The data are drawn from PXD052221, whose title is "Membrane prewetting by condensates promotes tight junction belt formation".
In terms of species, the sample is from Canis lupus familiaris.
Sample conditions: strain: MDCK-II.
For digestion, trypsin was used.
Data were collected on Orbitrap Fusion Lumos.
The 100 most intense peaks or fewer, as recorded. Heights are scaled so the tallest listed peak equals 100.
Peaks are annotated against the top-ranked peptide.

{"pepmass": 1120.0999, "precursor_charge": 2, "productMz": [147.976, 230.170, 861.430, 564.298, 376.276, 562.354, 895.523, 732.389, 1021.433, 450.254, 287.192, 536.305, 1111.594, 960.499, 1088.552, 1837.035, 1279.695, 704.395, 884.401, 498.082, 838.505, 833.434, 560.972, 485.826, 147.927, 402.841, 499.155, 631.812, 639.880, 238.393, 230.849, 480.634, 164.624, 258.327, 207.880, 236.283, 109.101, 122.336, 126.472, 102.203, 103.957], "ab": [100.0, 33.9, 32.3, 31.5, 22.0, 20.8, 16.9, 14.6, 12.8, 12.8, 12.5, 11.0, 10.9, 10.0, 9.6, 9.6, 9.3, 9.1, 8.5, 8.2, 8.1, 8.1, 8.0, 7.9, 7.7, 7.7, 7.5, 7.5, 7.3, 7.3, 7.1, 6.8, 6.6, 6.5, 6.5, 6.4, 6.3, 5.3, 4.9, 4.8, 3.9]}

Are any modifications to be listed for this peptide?
Yes. To be listed: a TMT 6/10/11-plex tag on the N-terminus and a TMT 6/10/11-plex tag on K17.

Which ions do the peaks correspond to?
230.170: intact tag
287.192: b1
376.276: y1
450.254: b2
536.305: a3
562.354: y2
564.298: b3
704.395: a5
732.389: b5
833.434: a6
838.505: y4
861.430: b6
895.523: y5
960.499: b7
1088.552: b9
1111.594: precursor-NH3(2+)
1279.695: y10

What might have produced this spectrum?
#1 [+229.1629]-GYNPAEVGAAGQGYLWK[+229.1629] | 0.99

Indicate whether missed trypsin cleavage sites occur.
No, none.

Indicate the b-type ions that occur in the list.
b1, b2, b3, b5, b6, b7 and b9.